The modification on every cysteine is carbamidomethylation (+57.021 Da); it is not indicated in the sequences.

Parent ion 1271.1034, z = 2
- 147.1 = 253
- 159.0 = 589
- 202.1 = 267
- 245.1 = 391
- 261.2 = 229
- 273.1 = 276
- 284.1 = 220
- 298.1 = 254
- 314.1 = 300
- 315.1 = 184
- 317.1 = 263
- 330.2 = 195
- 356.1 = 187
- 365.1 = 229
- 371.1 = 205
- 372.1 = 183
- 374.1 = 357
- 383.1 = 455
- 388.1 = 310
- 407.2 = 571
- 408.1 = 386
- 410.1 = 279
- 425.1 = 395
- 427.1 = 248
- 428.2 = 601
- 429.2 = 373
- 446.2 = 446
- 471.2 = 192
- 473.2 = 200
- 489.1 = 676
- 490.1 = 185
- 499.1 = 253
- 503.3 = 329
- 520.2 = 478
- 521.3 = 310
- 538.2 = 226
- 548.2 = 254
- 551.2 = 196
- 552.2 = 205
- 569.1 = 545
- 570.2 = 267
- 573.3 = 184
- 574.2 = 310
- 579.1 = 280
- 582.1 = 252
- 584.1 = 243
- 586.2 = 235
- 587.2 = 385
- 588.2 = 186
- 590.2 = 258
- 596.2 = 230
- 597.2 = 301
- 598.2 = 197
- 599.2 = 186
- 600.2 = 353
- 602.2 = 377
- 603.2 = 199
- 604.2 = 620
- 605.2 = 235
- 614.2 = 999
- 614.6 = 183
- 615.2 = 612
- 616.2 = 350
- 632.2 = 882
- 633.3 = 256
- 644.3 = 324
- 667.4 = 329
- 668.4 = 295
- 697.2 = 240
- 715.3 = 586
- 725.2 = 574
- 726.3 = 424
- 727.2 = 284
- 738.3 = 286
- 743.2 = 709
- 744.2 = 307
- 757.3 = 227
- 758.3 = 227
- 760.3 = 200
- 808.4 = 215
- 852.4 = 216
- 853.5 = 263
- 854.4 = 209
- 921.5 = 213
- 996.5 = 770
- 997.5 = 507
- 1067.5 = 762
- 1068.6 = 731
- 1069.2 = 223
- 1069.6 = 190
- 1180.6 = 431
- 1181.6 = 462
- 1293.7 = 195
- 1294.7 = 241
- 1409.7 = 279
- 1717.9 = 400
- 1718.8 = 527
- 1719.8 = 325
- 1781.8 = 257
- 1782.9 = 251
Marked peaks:
ion	m/z
y1 +K	147.1
y3 +FL	407.2
y4 +L	520.2
y5 +F	667.4
y6 +A	738.3
y7 +N	852.4
y9 +GS	996.5
y10 +A	1067.5
y11 +L	1180.6
y12 +L	1293.7
y16	1781.8
b2 +ED	245.1
b4 +SN	446.2
b5 +W	632.2
b6 +Q	760.3
y8-H2O	921.5
b3-H2O	314.1
b4-H2O	428.2
b5-H2O	614.2
b6-NH3	743.2
a5	604.2
imm(W)	159.0
b5+i	633.3
b6-NH3+i	744.2
y9+i	997.5
y16+i	1782.9
Ranked matches:
- EDSNWQPM(ox)EDLLAGSNAFLFLK | 99%
Modifications: oxidation on M8
Chemical formula: C114H169N27O37S
Error: +1.1 ppm
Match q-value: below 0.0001
Protein's organism: Trichodesmium erythraeum
Residues the ladder does not order: E1-D2, S3-N4, P7-D10, G14-S15, F20-L21

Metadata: Origin (species): Trichodesmium erythraeum IMS101. Experimental condition: strain: IMS101. The peptides come from proteins digested with trypsin. The measurements were made on Orbitrap Fusion. The fragment scans are low resolution (about ±0.5 m/z).